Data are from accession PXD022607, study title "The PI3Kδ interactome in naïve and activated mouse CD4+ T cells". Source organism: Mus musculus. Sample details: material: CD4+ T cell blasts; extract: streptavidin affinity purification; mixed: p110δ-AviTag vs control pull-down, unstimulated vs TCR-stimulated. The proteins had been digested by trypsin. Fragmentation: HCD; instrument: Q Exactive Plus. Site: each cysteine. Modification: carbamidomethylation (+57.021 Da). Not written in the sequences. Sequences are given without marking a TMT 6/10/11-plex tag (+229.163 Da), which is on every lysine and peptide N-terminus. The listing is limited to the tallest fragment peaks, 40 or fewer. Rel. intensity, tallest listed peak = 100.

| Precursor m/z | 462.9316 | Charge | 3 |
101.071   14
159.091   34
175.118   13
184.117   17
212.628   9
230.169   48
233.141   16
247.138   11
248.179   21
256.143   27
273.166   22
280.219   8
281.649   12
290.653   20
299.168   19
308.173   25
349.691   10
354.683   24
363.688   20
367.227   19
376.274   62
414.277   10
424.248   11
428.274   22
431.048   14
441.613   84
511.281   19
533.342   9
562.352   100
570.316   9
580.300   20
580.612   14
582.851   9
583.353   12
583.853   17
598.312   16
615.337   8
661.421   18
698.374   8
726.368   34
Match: HGSSQVWK (0.99)
Formula: C57[13C]8H101N15[15N]2O16
Calculated mass: 1385.7821 Da
Backbone bonds with an ion: 7 of 7
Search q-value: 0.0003
Neutral mass: 1385.773 Da
Stretches of unproven order: none
Assigned peaks: 376.274 -> y1, 562.352 -> y2, 661.421 -> y3, 367.227 -> b1, 184.117 -> b1^2, 424.248 -> b2, 212.628 -> b2^2, 511.281 -> b3, 256.143 -> b3^2, 598.312 -> b4, 726.368 -> b5, 363.688 -> b5^2, 273.166 -> y2-NH3^2, 247.138 -> b3-H2O^2, 580.300 -> b4-H2O, 290.653 -> b4-H2O^2, 354.683 -> b5-H2O^2, 570.316 -> a4, 698.374 -> a5, 101.071 -> imm. Q, 159.091 -> imm. W, 230.169 -> whole tag